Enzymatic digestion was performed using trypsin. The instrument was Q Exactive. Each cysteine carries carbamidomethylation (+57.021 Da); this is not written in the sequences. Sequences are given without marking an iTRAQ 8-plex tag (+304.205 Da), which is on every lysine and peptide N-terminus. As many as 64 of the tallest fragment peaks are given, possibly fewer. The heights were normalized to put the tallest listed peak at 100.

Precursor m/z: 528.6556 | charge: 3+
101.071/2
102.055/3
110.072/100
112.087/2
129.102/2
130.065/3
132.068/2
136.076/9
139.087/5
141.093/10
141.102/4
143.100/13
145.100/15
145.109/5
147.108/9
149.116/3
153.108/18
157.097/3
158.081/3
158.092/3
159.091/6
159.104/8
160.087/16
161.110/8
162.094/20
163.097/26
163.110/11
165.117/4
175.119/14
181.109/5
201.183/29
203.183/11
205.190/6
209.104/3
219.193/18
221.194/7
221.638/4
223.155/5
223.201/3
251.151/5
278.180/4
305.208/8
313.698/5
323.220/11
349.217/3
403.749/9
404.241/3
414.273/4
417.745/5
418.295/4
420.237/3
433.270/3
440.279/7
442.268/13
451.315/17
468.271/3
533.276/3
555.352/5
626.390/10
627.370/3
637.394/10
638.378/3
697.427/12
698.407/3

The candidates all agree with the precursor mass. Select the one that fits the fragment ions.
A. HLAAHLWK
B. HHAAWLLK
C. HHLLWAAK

(A)

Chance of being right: 99%
Matched peaks:
- 110.072: imm H
- 159.091: imm W
- 221.638: b1++
- 278.180: b2++
- 305.208: cleaved tag
- 313.698: b3++
- 349.217: b4++
- 414.273: a1
- 417.745: b5++
- 442.268: b1
- 451.315: y1
- 555.352: b2
- 626.390: b3
- 637.394: y2
- 697.427: b4